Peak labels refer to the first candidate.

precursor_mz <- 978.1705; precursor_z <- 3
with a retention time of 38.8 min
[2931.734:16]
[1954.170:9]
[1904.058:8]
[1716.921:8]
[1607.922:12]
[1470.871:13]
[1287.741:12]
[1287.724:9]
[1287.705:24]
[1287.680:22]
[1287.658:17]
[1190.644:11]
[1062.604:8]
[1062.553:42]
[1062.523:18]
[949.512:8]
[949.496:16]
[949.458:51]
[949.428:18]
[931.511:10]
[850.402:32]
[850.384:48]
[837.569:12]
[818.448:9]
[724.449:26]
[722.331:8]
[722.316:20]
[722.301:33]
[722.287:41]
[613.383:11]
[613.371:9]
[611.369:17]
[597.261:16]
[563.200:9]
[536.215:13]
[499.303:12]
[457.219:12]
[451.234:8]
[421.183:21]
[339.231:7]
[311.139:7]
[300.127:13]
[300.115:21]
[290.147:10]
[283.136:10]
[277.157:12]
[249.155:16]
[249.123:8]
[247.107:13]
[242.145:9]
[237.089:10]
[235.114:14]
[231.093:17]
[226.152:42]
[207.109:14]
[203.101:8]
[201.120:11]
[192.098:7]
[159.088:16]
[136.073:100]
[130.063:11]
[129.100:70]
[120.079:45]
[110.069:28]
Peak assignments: no ion series assigned
Shortlist: not identified

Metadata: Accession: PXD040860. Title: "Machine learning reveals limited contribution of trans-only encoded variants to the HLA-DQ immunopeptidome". In terms of species, the sample is from Homo sapiens. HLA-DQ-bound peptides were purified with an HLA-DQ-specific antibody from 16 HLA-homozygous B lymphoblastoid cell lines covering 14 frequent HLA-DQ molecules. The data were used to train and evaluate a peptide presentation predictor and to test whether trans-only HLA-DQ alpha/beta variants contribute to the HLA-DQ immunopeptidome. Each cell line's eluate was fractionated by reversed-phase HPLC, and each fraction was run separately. Sample details: run type: fraction series; strain: IHW09023; material: HLA-homozygous B lymphoblastoid cells; medium: RPMI with 15% fetal bovine serum and sodium pyruvate; extract: HLA-DQ-bound peptides (SPVL3 antibody affinity eluate); fraction: RP-HPLC fraction 27. No protease step here; the peptides were measured undigested. MS used: TripleTOF 5600.